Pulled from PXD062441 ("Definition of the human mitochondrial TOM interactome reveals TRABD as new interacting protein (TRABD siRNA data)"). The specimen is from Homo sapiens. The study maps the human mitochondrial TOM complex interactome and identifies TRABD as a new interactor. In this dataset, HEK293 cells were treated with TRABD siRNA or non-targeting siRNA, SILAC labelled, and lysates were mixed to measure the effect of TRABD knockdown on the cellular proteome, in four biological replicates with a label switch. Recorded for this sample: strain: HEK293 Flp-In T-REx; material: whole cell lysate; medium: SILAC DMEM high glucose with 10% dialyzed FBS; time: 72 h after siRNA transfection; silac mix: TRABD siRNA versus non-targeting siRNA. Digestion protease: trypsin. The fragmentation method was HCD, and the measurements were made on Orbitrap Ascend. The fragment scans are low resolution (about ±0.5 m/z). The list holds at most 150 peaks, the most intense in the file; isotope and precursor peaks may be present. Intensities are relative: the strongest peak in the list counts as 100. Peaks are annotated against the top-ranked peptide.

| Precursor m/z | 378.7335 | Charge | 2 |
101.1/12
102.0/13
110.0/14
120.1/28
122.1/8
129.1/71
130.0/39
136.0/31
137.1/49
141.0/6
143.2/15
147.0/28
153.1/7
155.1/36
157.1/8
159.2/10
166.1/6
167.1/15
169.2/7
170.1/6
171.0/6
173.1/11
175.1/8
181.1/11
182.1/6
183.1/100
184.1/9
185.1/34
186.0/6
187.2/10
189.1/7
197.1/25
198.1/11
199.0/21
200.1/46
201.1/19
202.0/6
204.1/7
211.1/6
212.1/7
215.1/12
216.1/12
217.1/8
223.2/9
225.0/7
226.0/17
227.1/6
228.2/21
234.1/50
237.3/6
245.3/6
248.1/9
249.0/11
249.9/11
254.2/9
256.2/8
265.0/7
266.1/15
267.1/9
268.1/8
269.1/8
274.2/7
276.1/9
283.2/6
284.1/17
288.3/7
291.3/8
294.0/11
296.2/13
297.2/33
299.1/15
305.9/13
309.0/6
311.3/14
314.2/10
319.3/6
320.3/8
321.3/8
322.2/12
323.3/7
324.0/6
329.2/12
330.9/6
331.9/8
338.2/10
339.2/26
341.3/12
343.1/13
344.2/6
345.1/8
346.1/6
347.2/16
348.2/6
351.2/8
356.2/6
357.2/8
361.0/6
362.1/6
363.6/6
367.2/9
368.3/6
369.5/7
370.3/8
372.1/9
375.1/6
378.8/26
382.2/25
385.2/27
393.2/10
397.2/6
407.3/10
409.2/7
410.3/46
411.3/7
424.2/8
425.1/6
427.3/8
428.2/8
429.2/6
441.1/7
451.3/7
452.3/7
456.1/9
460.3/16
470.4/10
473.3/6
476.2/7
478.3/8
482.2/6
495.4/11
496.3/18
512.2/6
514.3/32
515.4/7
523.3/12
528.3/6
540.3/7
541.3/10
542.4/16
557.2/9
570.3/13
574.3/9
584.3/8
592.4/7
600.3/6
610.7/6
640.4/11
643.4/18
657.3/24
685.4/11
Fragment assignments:
m/z 147.0: y1
m/z 234.1: y2
m/z 347.2: y3
m/z 460.3: y4
m/z 129.1: b1
m/z 200.1: b2
m/z 297.2: b3
m/z 410.3: b4
m/z 523.3: b5
m/z 216.1: y2-H2O
m/z 329.2: y3-H2O
m/z 540.3: y5-NH3
m/z 592.4: b6-H2O
m/z 101.1: a1
m/z 411.3: b4 iso1
Top candidate: [+57.0215]-AAPILSK [25%] or PKSPLSK [15%]
More than one peptide fits the precursor and some of the fragments.